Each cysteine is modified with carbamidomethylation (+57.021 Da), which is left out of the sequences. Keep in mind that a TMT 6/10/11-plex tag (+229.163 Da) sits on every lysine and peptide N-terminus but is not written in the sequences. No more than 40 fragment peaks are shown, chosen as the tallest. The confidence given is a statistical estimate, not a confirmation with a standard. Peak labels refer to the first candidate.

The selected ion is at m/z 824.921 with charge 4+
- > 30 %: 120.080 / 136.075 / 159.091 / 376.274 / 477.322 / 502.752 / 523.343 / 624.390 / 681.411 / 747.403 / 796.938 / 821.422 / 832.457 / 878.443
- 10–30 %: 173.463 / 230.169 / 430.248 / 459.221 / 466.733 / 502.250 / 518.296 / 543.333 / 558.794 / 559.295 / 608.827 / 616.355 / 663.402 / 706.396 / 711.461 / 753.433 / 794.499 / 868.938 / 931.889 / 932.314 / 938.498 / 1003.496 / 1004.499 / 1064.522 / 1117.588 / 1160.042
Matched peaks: 376.27 (y1), 523.34 (y2), 624.39 (y3), 681.41 (y4), 794.50 (y5), 430.25 (b2), 543.33 (b3), 706.40 (b4), 821.42 (b5), 878.44 (b6), 1064.52 (b7), 1160.04 (b18²⁺), 663.40 (y4-H2O), 120.08 (imm F), 136.08 (imm Y), 159.09 (imm W), 230.17 (whole tag)
Proposed sequence: AEIYN[Deamidated]GWGTFDQLIDHNNPSLGTFK [0.99]
Molecular formula: C145[13C]8H224N34[15N]2O45; Theoretical neutral mass: 3295.6555 Da; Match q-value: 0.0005; Protein: Serine-type peptidase-like protein (CTHT_0045610, G0S9E9); Position in protein: 45-69; Precursor neutral mass: 3295.655 Da; Stretches of unproven order: A1-E2, G8-N18, P19-S20

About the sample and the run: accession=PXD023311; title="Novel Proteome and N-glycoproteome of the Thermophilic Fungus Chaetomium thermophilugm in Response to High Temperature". The specimen is from Thermochaetoides thermophila. Conditions of this sample: strain: CGMCC 3.17990; material: mycelium; medium: CCM medium; time: 3 days growth; temperature: 30, 50 and 55 °C mixed in one TMT set; fraction: 4. enzyme=trypsin. Instrument and fragmentation method: Q Exactive Plus, HCD.